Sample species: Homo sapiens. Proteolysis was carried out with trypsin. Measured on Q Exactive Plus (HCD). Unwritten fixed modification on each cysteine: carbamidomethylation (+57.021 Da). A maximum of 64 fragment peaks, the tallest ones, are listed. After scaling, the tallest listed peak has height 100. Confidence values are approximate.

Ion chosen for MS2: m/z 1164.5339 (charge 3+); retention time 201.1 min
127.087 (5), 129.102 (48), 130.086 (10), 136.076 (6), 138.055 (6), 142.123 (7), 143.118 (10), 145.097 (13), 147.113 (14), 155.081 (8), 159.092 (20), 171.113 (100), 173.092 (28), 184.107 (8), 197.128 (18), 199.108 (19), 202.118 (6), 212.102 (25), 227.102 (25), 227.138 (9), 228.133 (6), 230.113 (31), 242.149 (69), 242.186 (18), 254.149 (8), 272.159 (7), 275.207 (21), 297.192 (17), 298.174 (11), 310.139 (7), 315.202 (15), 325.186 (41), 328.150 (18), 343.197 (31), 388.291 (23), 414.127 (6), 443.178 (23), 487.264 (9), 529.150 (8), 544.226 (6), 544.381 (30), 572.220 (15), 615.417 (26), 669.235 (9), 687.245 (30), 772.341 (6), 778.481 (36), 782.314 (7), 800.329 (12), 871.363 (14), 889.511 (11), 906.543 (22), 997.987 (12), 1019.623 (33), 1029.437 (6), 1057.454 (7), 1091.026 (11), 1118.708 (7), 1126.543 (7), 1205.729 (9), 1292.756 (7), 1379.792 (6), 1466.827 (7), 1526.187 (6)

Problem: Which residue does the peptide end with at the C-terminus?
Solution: K, that is, lysine.

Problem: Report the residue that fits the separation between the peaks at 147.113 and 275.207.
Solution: Between the peaks lies a gap of 128.094, matching lysine (K), for which the residue mass is 128.095.

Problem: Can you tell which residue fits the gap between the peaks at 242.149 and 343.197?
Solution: The match is threonine (T): gap 101.048, residue mass 101.048.

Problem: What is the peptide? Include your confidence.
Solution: LGATPETDEDLAWDS[Phospho]DNDSSSSVLQYAGVLKK (0.90); else LGATPETDEDLAWDSDNDS[Phospho]SSSVLQYAGVLKK (0.05)
The fragments leave the site open.

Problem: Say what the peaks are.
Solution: y1-H2O = 129.10, y1-NH3 = 130.09, immonium Y = 136.08, a2 = 143.12, AT-CO internal = 145.10, y1 = 147.11, AT-H2O internal = 155.08, immonium W = 159.09, b2 = 171.11, AT internal = 173.09, TP internal = 199.11, GAT-H2O internal = 212.10, PE internal = 227.10, AGV internal = 228.13, GAT internal = 230.11, b3 = 242.15, LK internal = 242.19, y2 = 275.21, TPE-H2O internal = 310.14, a4 = 315.20, b4-H2O = 325.19, TPE internal = 328.15, b4 = 343.20, y3 = 388.29, PETD internal = 443.18, y5 = 544.38, PETDE internal = 572.22, y6 = 615.42, PETDED internal = 687.25, y7 = 778.48, y8-NH3 = 889.51, y8 = 906.54, y19-H3PO4++ = 997.99, y9 = 1019.62, b10 = 1029.44, y20-H3PO4++ = 1091.03, y21-H3PO4++ = 1126.54, y11 = 1205.73, y12 = 1292.76, y13 = 1379.79, y14 = 1466.83

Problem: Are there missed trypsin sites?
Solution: Yes; the enzyme missed 1, after K31.

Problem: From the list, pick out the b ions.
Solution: b2, b3, b4 and b10.

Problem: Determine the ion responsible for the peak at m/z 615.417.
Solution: It is y6 at m/z 615.417: the last 6 residues (AGVLKK), charge 1+.